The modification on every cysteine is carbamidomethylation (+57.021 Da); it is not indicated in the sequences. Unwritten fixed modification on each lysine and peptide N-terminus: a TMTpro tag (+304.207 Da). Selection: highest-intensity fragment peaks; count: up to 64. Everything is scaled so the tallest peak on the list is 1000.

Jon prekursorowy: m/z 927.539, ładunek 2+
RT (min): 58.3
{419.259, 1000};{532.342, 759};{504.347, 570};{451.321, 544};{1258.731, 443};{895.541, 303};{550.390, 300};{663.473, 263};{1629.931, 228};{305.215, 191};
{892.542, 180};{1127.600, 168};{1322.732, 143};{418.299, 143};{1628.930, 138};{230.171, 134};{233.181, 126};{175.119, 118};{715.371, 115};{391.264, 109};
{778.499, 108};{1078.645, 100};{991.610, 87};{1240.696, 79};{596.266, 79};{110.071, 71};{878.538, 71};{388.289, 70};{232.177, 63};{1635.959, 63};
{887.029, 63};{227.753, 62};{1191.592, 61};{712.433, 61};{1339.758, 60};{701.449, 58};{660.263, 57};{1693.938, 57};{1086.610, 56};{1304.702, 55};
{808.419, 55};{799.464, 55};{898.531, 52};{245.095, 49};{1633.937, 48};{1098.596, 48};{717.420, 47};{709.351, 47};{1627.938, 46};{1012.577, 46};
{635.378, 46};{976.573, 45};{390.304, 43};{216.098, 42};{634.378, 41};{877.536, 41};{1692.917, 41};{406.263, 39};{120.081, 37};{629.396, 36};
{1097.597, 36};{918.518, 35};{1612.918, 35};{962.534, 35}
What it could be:
- NIPM[Oxidation]SVNDIVK (prob. 0.99)
Share of listed intensity explained: 70%
Cleavages seen: 10 of 10
Organism: Homo sapiens
Measured neutral mass: 1853.063 Da
Stretches of unproven order: none
Assigned peaks:
{419.259, 1000} [b1];{532.342, 759} [b2];{504.347, 570} [a2];{451.321, 544} [y1];{1258.731, 443} [y9-CH4SO];{895.541, 303} [p-CH4SO++];{550.390, 300} [y2];{663.473, 263} [y3];{1629.931, 228} [n/a];{305.215, 191} [intact tag];
{892.542, 180} [y5];{1127.600, 168} [b8-CH4SO];{1322.732, 143} [y9];{418.299, 143} [n/a];{1628.930, 138} [n/a];{230.171, 134} [n/a];{233.181, 126} [n/a];{175.119, 118} [n/a];{715.371, 115} [n/a];{391.264, 109} [a1];
{778.499, 108} [y4];{1078.645, 100} [y7];{991.610, 87} [y6];{1240.696, 79} [b9-CH4SO];{596.266, 79} [n/a];{110.071, 71} [n/a];{878.538, 71} [n/a];{388.289, 70} [n/a];{232.177, 63} [n/a];{1635.959, 63} [n/a];
{887.029, 63} [n/a];{227.753, 62} [n/a];{1191.592, 61} [b8];{712.433, 61} [b4-CH4SO];{1339.758, 60} [b10-CH4SO];{701.449, 58} [n/a];{660.263, 57} [internal-PM[Oxidation]SVND];{1693.938, 57} [n/a];{1086.610, 56} [n/a];{1304.702, 55} [n/a];
{808.419, 55} [n/a];{799.464, 55} [b5-CH4SO];{898.531, 52} [b6-CH4SO];{245.095, 49} [internal-PM[Oxidation]];{1633.937, 48} [n/a];{1098.596, 48} [n/a];{717.420, 47} [n/a];{709.351, 47} [n/a];{1627.938, 46} [n/a];{1012.577, 46} [b7-CH4SO];
{635.378, 46} [n/a];{976.573, 45} [n/a];{390.304, 43} [n/a];{216.098, 42} [n/a];{634.378, 41} [n/a];{877.536, 41} [n/a];{1692.917, 41} [n/a];{406.263, 39} [n/a];{120.081, 37} [n/a];{629.396, 36} [b3];
{1097.597, 36} [n/a];{918.518, 35} [n/a];{1612.918, 35} [n/a];{962.534, 35} [b6]

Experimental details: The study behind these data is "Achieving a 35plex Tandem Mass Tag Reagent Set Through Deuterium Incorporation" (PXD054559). This sample is of Homo sapiens origin. The protease used was trypsin. Fragmentation: HCD.